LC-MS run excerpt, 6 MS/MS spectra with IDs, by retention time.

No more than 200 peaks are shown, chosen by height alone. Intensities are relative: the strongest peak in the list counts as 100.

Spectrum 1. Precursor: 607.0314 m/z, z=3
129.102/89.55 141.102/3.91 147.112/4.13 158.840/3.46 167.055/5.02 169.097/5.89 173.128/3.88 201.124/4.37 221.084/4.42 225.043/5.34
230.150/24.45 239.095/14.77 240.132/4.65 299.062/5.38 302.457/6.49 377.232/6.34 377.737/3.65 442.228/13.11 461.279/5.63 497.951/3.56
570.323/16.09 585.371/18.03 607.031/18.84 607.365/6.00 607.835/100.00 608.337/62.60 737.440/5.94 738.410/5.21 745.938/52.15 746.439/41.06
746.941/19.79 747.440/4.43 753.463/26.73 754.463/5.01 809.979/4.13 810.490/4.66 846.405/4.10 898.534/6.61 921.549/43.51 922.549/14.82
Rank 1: VTKPSEKKPAPAPAAAKK [fairly high, 90%]
Formula: C82H143N23O23
Precursor mass error: -0.2 ppm
Protein: Large ribosomal subunit protein uL23 N-terminal domain-containing protein (100119686, A0A7M7M2D1)
Protein positions: 40-57
Peaks accounted for:
- y1-H2O, 129.102
- int. PA-CO, 141.102
- y1, 147.112
- int. PA, 169.097
- a2, 173.128
- b2, 201.124
- int. TK, 230.150
- int. APA, 240.132
- y8++, 377.232
- y8++ 13C, 377.737
- int. KPSE, 442.228
- y10++, 461.279
- int. PSEKK, 570.323
- y6, 585.371
- parent+++, 607.031
- parent+++ 13C, 607.365
- y15++, 745.938
- y15++ 13C, 746.439
- y15++ 13C2, 746.941
- y15++ 13C3, 747.440
- y8, 753.463
- y8 13C, 754.463
- y16++, 809.979
- b8, 898.534
- y10, 921.549
- y10 13C, 922.549

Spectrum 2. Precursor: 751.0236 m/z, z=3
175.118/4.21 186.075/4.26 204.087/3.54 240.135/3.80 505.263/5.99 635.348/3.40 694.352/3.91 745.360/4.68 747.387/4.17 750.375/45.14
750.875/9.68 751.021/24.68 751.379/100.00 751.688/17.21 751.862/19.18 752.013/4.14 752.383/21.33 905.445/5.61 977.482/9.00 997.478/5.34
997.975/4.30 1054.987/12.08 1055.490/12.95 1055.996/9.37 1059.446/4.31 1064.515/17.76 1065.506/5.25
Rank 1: AADGQEEKTEKSTEEISAAEK [fairly high, 90%]
Formula: C91H151N25O41
Precursor mass error: -0.4 ppm
Protein: RNA helicase (100113886, A0A7M7H5A1)
Protein positions: 48-68
Peaks accounted for:
- y5, 505.263
- parent-NH3+++, 745.360
- y7, 747.387
- parent+++, 751.021
- y9, 977.482
- y18++, 997.478
- y18++ 13C, 997.975
- y19++, 1054.987
- y19++ 13C, 1055.490
- y19++ 13C2, 1055.996
- b10, 1059.446
- y10, 1064.515

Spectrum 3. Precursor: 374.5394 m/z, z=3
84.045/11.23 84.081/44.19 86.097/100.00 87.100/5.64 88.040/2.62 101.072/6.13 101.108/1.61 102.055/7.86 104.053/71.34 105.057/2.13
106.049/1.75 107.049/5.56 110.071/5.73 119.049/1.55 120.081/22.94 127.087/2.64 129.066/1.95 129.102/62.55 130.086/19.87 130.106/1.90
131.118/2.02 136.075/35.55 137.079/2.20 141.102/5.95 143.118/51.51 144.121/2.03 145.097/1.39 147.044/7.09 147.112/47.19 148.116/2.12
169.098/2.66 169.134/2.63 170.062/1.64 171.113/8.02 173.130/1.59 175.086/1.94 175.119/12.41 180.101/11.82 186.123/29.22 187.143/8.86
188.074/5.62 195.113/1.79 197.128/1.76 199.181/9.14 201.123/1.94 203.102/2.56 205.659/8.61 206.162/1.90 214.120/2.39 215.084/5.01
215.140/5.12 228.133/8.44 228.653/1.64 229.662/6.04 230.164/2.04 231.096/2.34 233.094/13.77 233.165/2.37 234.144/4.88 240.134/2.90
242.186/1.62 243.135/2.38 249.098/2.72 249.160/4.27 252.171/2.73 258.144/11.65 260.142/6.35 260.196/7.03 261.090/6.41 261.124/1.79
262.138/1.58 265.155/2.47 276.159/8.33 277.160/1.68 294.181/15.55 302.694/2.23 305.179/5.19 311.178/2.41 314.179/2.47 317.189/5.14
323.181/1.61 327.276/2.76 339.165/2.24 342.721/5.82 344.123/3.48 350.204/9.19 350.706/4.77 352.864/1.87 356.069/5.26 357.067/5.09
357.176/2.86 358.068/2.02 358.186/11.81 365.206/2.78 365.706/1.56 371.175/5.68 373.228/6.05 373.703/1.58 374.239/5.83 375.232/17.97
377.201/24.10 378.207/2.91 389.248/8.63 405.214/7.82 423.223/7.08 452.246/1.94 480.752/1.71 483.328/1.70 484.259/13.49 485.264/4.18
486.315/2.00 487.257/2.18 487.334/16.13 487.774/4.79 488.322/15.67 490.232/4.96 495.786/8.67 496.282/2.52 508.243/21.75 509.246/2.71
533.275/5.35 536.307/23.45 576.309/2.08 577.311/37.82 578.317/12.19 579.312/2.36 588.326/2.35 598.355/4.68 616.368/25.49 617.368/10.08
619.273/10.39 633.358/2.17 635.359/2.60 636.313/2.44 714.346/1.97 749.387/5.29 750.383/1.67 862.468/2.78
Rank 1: MKLLQMTEK [high, 99%]
Formula: C48H88N12O14S2
Precursor mass error: -1.8 ppm
Protein: Uncharacterized protein (A0A7M7Q3P4)
Protein positions: 534-542
Peaks accounted for:
- immonium E-H2O, 84.045
- immonium K-NH3, 84.081
- immonium L/I, 86.097
- immonium L/I 13C, 87.100
- immonium Q, 101.072
- immonium K, 101.108
- immonium E, 102.055
- immonium M, 104.053
- immonium M 13C, 105.057
- y1-H2O, 129.102
- y1-NH3, 130.086
- y1-H2O 13C, 130.106
- y1, 147.112
- y1 13C, 148.116
- y3-H2O++, 180.101
- y2-H2O, 258.144
- b2, 260.142
- y2, 276.159
- y2 13C, 277.160
- y3, 377.201
- y3 13C, 378.207
- y7-NH3++, 423.223
- int. KLLQ, 483.328
- b4, 486.315
- y4-H2O, 490.232
- y8++, 495.786
- y4, 508.243
- y4 13C, 509.246
- y5-NH3, 619.273
- y5, 636.313
- y6, 749.387
- y6 13C, 750.383
- y7, 862.468

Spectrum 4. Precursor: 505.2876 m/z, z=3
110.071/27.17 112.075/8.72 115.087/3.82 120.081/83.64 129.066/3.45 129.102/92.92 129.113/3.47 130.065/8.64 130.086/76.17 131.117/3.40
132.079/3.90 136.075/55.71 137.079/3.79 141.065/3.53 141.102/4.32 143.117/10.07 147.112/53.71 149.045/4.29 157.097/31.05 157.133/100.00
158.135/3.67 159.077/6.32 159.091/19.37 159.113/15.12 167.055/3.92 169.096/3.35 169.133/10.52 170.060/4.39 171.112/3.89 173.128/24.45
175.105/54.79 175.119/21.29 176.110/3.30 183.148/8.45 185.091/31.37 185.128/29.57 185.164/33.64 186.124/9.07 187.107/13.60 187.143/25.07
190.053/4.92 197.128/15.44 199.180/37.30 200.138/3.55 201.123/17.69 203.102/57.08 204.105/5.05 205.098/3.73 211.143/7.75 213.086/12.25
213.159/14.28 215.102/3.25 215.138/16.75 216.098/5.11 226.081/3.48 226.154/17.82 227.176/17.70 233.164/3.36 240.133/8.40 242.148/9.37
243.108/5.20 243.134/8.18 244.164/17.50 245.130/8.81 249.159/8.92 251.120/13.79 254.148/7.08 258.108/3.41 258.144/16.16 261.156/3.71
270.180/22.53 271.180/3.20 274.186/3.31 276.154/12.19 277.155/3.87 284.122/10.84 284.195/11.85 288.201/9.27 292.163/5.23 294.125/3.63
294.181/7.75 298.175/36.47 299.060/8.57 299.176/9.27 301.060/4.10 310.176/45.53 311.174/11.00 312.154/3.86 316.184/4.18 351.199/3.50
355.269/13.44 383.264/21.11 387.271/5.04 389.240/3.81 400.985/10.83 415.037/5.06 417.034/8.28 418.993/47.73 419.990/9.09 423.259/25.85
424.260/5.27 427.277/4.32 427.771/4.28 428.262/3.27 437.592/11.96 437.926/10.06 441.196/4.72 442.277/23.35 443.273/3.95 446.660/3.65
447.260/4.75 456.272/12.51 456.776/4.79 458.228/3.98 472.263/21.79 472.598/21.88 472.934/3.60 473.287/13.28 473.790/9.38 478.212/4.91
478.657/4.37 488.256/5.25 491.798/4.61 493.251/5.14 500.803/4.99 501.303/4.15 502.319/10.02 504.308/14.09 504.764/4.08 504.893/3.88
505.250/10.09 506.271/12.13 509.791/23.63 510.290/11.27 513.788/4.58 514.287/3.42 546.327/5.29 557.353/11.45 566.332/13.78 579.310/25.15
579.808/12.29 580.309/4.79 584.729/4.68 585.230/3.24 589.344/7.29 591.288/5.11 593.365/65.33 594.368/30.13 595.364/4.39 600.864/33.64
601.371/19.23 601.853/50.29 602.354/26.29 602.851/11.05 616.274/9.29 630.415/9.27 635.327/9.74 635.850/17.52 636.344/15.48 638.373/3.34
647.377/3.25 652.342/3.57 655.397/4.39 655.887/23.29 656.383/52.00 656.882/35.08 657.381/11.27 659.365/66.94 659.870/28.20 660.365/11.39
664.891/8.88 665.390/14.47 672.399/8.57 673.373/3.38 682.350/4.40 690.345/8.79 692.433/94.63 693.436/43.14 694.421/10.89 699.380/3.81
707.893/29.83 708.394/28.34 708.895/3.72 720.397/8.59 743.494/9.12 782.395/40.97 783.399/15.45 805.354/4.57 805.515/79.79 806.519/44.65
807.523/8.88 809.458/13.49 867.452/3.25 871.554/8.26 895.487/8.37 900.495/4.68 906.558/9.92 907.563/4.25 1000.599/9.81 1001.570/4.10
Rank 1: VPDALYSLPNLRR [fairly high, 90%]
Formula: C68H112N20O19
Precursor mass error: -0.2 ppm
Protein: Gelsolin-like domain-containing protein (100115570, A0A7M7G1M0)
Protein positions: 238-250
Peaks accounted for:
- immonium R, 129.113
- immonium Y, 136.075
- immonium Y 13C, 137.079
- a2, 169.133
- y1, 175.119
- b2, 197.128
- b3, 312.154
- y3-NH3, 427.277
- y7++, 428.262
- y12+++, 472.263
- y12+++ 13C, 472.598
- y12+++ 13C2, 472.934
- y8++, 509.791
- y8++ 13C, 510.290
- y9++, 566.332
- y10++, 601.853
- y10++ 13C, 602.354
- y10++ 13C2, 602.851
- y5-NH3, 638.373
- y5, 655.397
- y11++, 659.365
- y11++ 13C, 659.870
- y11++ 13C2, 660.365
- y12-NH3++, 699.380
- y12++, 707.893
- y12++ 13C, 708.394
- y12++ 13C2, 708.895

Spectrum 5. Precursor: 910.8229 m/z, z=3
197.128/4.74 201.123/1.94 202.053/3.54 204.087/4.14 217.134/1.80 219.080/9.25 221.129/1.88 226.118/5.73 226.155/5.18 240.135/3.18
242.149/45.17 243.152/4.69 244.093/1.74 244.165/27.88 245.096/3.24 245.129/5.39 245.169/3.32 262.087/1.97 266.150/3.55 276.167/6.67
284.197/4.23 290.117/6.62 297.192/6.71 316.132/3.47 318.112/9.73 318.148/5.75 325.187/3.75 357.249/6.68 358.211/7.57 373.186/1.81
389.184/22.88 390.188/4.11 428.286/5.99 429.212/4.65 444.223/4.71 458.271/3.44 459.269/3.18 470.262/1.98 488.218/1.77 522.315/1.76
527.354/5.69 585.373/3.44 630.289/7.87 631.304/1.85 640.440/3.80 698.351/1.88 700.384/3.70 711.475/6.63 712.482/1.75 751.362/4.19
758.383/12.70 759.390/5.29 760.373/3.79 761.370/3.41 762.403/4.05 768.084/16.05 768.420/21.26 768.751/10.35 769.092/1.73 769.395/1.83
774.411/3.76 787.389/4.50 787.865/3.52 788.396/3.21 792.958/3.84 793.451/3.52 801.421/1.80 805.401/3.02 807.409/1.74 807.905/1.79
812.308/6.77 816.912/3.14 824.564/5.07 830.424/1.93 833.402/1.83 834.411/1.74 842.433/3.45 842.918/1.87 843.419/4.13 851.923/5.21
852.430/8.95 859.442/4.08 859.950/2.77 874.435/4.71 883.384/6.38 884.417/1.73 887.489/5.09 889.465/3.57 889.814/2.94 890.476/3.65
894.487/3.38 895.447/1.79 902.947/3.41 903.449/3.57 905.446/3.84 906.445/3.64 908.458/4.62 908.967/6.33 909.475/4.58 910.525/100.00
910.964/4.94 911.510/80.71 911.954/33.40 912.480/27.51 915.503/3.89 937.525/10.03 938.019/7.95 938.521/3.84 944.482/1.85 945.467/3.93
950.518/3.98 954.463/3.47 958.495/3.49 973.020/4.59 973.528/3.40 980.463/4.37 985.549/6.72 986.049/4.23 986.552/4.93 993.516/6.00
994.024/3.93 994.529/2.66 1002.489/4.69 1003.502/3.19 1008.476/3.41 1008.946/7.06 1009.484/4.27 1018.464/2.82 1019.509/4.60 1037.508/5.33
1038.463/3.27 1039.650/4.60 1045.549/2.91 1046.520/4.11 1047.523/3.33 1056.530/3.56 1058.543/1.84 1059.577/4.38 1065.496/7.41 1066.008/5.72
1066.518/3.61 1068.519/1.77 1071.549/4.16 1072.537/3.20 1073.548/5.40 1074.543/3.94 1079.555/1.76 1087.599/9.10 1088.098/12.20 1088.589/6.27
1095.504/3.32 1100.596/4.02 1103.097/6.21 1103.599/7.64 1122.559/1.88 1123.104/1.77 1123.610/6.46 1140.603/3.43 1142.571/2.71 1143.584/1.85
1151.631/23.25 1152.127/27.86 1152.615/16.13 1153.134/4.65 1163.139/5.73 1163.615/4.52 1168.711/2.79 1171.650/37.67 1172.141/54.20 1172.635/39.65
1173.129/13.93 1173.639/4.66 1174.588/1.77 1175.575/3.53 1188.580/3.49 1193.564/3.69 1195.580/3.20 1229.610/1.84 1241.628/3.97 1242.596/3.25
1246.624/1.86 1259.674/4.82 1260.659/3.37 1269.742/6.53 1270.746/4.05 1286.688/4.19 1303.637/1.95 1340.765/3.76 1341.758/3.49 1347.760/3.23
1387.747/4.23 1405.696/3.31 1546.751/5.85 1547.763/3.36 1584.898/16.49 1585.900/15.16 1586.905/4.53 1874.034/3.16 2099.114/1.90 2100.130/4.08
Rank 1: VAAM(ox)PAGFAGEKPFATENTLAIVALPK [high, 99%]
Formula: C125H200N30O36S
Precursor mass error: +0.2 ppm
Peaks accounted for:
- int. PAG, 226.118
- y2-H2O, 226.155
- b3, 242.149
- b3 13C, 243.152
- y2, 244.165
- y2 13C, 245.169
- int. AIV, 284.197
- int. AAM(ox), 290.117
- int. AM(ox)P, 316.132
- b4-CH4SO, 325.187
- y3, 357.249
- int. PAGF, 373.186
- b4, 389.184
- b4 13C, 390.188
- y4, 428.286
- int. PAGFA, 444.223
- y5, 527.354
- y6, 640.440
- y7, 711.475
- y7 13C, 712.482
- y15++, 792.958
- y8, 824.564
- b11-CH4SO, 954.463
- y19++, 985.549
- y19++ 13C, 986.049
- y19++ 13C2, 986.552
- b11, 1018.464
- b21-NH3++, 1037.508
- y10, 1039.650
- y21++, 1087.599
- y21++ 13C, 1088.098
- y22++, 1123.104
- y23++, 1171.650
- y23++ 13C, 1172.141
- y23++ 13C2, 1172.635
- y23++ 13C3, 1173.129
- y12, 1269.742
- y12 13C, 1270.746
- y13, 1340.765
- y13 13C, 1341.758
- y15, 1584.898
- y15 13C, 1585.900
- y15 13C2, 1586.905
- y20-NH3, 2100.130

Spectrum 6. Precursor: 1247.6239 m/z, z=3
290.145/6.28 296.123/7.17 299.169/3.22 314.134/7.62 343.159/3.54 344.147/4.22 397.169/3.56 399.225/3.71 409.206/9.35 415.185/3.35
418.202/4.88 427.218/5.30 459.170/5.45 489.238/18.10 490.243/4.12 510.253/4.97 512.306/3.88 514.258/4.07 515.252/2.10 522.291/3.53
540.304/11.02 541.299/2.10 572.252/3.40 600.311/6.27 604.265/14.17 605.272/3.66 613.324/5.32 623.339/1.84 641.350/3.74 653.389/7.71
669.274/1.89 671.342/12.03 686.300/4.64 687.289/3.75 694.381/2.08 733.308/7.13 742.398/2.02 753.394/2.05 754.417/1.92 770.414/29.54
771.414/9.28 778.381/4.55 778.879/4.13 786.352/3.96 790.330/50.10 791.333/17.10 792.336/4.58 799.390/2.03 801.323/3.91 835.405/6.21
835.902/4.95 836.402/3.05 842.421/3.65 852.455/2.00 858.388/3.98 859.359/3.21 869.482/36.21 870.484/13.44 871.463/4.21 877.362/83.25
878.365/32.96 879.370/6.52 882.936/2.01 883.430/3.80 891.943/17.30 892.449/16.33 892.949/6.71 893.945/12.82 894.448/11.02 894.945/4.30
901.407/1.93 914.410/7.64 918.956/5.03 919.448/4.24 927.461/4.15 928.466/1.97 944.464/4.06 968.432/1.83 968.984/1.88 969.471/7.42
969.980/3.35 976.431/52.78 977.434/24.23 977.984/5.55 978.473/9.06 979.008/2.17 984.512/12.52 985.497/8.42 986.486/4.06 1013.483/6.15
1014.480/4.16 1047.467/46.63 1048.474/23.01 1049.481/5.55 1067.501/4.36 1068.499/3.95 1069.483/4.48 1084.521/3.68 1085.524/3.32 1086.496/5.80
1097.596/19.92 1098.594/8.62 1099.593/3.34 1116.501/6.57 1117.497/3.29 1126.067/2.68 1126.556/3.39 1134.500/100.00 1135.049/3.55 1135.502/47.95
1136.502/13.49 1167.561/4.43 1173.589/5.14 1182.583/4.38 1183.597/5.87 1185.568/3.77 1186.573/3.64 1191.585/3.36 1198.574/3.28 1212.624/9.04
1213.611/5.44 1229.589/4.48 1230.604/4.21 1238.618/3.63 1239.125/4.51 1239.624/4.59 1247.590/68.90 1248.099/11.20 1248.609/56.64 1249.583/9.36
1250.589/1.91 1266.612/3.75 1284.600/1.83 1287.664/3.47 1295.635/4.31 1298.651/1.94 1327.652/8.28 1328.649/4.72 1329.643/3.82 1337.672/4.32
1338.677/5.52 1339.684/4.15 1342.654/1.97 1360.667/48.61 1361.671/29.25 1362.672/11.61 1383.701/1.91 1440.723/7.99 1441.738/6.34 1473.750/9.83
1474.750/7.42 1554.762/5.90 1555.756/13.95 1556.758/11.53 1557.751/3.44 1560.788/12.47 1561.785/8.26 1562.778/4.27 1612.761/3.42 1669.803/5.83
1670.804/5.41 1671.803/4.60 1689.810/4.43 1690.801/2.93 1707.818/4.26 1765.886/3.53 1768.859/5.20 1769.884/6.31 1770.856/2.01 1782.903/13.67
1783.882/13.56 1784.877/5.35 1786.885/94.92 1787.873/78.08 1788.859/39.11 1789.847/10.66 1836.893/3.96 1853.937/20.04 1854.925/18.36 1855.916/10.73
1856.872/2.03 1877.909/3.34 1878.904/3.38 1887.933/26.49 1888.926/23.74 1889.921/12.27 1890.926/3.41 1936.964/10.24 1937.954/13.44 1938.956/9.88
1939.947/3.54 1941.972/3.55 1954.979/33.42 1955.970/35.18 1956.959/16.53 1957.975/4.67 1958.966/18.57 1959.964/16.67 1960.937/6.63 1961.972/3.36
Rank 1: KQSQQAVVDIDDLDNLATPESILLSAVSGEDAQDR [high, 99%]
Formula: C156H258N44O62
Precursor mass error: +3.0 ppm
Protein: Eukaryotic translation initiation factor 3 subunit A (100116055, A0A7M7GFH7)
Protein positions: 108-142
Peaks accounted for:
- y2, 290.145
- int. PES-H2O, 296.123
- int. QAV, 299.169
- int. PES, 314.134
- int. LDN, 343.159
- int. DID, 344.147
- int. TPES, 415.185
- y3, 418.202
- int. PESI, 427.218
- int. DIDD, 459.170
- y4, 489.238
- y4 13C, 490.243
- b10-H2O++, 540.304
- b5, 600.311
- y5, 604.265
- y5 13C, 605.272
- int. PESILL, 653.389
- b6, 671.342
- y6, 733.308
- b7-NH3, 753.394
- b7, 770.414
- b7 13C, 771.414
- b14++, 778.381
- b14++ 13C, 778.879
- y7, 790.330
- y7 13C, 791.333
- y7 13C2, 792.336
- b15++, 835.405
- b15++ 13C, 835.902
- b15++ 13C2, 836.402
- b8-NH3, 852.455
- y8-H2O, 859.359
- b8, 869.482
- b8 13C, 870.484
- y8, 877.362
- y8 13C, 878.365
- y8 13C2, 879.370
- b16-H2O++, 882.936
- b16-NH3++, 883.430
- b16++, 891.943
- b16++ 13C, 892.449
- b16++ 13C2, 892.949
- y17++, 893.945
- y17++ 13C, 894.448
- y17++ 13C2, 894.945
- b17-NH3++, 918.956
- b17++, 927.461
- y18++, 944.464
- b18-H2O++, 968.984
- b18-NH3++, 969.471
- b18-NH3++ 13C, 969.980
- y9, 976.431
- y9 13C, 977.434
- b18++, 977.984
- b9, 984.512
- y10, 1047.467
- y10 13C, 1048.474
- y10 13C2, 1049.481
- b10, 1097.596
- b10 13C, 1098.594
- b10 13C2, 1099.593
- y11-H2O, 1116.501
- y11-H2O 13C, 1117.497
- y11, 1134.500
- y11 13C, 1135.502
- y11 13C2, 1136.502
- b22-NH3++, 1182.583
- b11, 1212.624
- y12-H2O, 1229.589
- b23-H2O++, 1238.618
- b23-H2O++ 13C, 1239.125
- b23-H2O++ 13C2, 1239.624
- b12, 1327.652
- b12 13C, 1328.649
- b12 13C2, 1329.643
- b25-H2O++, 1338.677
- y13-H2O, 1342.654
- y13, 1360.667
- y13 13C, 1361.671
- y13 13C2, 1362.672
- b13, 1440.723
- b13 13C, 1441.738
- y14, 1473.750
- y14 13C, 1474.750
- b14, 1555.756
- b14 13C, 1556.758
- b14 13C2, 1557.751
- y15, 1560.788
- y15 13C, 1561.785
- y15 13C2, 1562.778
- b15, 1669.803
- b15 13C, 1670.804
- b15 13C2, 1671.803
- y16, 1689.810
- y16 13C, 1690.801
- b16-NH3, 1765.886
- y17-H2O, 1768.859
- b16, 1782.903
- b34++, 1783.882
- y17, 1786.885
- b17-NH3, 1836.893
- b17, 1853.937
- b17 13C, 1854.925
- b17 13C2, 1855.916
- y18, 1887.933
- y18 13C, 1888.926
- y18 13C2, 1889.921
- y18 13C3, 1890.926
- b18-H2O, 1936.964
- b18-NH3, 1937.954
- b18-NH3 13C, 1938.956
- b18-NH3 13C2, 1939.947
- b18, 1954.979
- b18 13C, 1955.970
- b18 13C2, 1956.959
- b18 13C3, 1957.975
- y19, 1958.966
- y19 13C, 1959.964

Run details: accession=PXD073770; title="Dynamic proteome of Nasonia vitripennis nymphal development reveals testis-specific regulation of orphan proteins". This sample is of Nasonia vitripennis origin. Proteins were cut into peptides with trypsin. MS/MS acquired on Q Exactive HF.